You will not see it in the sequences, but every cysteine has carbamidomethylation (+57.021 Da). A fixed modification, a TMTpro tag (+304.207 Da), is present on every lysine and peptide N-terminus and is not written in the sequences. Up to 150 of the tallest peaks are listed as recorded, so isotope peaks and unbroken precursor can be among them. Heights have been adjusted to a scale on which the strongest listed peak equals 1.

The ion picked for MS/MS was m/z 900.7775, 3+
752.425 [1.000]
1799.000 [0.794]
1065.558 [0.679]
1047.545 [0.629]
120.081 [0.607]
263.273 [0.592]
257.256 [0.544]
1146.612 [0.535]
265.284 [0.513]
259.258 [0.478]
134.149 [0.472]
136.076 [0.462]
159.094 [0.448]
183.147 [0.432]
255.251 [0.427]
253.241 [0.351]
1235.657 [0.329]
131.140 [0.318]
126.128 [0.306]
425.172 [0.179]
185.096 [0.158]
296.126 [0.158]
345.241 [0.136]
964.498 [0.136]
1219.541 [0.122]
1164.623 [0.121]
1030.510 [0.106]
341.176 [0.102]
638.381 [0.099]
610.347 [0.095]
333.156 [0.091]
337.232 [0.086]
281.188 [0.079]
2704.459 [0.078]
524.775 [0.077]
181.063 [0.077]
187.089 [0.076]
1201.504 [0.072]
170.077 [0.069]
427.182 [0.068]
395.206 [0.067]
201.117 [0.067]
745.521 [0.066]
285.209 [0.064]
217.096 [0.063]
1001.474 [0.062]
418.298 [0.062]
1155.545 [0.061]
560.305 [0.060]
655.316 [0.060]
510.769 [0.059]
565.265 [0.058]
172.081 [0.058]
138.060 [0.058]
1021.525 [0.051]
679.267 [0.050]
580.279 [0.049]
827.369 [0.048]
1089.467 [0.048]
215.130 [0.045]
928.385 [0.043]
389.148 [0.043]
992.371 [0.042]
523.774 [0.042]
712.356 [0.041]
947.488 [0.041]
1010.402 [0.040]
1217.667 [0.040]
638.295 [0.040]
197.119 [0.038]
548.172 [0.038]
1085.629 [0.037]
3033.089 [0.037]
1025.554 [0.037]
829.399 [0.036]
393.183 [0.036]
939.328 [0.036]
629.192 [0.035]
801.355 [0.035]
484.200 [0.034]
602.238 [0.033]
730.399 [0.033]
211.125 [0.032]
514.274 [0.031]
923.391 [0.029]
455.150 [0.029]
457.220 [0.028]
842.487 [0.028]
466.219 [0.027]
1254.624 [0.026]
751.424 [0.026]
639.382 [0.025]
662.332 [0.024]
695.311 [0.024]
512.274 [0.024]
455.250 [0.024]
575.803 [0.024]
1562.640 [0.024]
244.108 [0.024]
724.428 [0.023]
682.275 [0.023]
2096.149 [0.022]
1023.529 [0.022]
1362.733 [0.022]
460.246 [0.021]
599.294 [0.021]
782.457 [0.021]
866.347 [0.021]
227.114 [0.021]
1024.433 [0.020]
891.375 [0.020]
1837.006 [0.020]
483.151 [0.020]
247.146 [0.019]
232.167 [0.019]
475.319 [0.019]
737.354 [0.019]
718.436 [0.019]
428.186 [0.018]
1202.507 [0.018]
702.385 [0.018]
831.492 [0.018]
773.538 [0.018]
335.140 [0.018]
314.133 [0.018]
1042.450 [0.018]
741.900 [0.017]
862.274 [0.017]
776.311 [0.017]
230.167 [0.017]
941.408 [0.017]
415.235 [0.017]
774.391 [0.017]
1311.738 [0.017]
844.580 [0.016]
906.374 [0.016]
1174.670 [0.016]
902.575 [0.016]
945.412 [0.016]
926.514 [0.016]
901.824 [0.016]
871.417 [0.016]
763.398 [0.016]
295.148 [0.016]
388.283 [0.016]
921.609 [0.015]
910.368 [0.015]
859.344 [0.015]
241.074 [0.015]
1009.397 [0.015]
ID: IGYNPDTVAFVPISGWNGDNM(ox)L
Reliability: fairly high, 90%
Modified residues: oxidation on M21; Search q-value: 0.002; Peptide ends: one end was not made by the enzyme; Order not shown by the fragments: P5-D6, F10-V11, P12-I13, S14-W16, N17-D19, N20-L22
Identified fragments: imm F at 120.081, reporter ion at 126.128, reporter ion at 131.140, reporter ion at 134.149, imm Y at 136.076, imm W at 159.094, GW internal at 244.108, FV internal at 247.146, PDT-18 internal at 296.126, PDT internal at 314.133, y3 at 393.183, AFVP internal at 415.235, b1 at 418.298, b2 at 475.319, b3 at 638.381, b3 isotope at 639.382, PISGWN internal at 655.316, y6 at 679.267, a4 at 724.428, b4 at 752.425, y7-64 at 801.355, b6-17 at 947.488, b6 at 964.498, y9-17 at 992.371, y9 at 1009.397, b7-18 at 1047.545, b7 at 1065.558, b8-18 at 1146.612, y11-64 at 1155.545, b8 at 1164.623, y11 at 1219.541, b9 at 1235.657

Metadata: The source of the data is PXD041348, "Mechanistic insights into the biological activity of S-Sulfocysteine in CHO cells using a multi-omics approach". Organism: Cricetulus griseus. Peptides were produced with trypsin as the protease. Mass spectrometer: timsTOF Pro.